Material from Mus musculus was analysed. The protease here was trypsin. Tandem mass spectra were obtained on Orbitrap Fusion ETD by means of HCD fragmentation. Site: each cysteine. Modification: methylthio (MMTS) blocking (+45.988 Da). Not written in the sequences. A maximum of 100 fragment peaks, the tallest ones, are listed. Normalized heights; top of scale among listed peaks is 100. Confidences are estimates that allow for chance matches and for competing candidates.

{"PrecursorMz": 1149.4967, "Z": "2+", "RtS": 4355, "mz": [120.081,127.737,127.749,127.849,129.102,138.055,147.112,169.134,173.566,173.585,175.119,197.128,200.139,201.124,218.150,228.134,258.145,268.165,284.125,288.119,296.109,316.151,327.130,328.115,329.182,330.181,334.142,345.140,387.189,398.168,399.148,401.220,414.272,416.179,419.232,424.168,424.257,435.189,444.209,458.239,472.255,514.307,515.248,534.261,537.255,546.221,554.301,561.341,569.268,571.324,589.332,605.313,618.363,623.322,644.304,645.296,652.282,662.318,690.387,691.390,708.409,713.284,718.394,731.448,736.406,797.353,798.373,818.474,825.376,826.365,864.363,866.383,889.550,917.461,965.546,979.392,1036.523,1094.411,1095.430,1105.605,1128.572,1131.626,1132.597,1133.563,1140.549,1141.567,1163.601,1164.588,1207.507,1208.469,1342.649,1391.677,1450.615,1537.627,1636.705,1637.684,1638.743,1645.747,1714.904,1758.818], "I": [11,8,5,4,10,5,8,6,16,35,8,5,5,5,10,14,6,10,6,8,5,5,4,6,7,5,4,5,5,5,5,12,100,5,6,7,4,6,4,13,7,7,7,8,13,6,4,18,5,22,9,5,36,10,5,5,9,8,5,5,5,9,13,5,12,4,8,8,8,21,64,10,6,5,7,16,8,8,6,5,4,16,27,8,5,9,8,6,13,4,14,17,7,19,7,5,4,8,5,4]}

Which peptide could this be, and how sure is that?
VQTDAFVSNELDDPDDLQCK [confident]

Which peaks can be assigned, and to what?
120.081	F immonium
129.102	y1-H2O
147.112	y1
200.139	a2
228.134	b2
288.119	internal-TDA
296.109	y2
327.130	internal-QTD-H2O
328.115	internal-DDP
329.182	b3
334.142	internal-DAF
345.140	internal-QTD
416.179	internal-QTDA
424.168	y3
435.189	internal-TDAF
444.209	b4
515.248	b5
537.255	y4
644.304	b6-H2O
645.296	b6-NH3
652.282	y5
662.318	b6
864.363	y7
979.392	y8
1094.411	y9
1207.507	y10
1537.627	y13
1636.705	y14

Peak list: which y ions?
y1, y2, y3, y4, y5, y7, y8, y9, y10, y13 and y14.

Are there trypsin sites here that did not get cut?
Count: 0.

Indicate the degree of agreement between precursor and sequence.
That is an error of -1.7 ppm, since the calculated m/z is 1149.4987.

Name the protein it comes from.
Translation initiation factor eIF2B subunit delta (Eif2b4, Q61749), residues 448 to 467.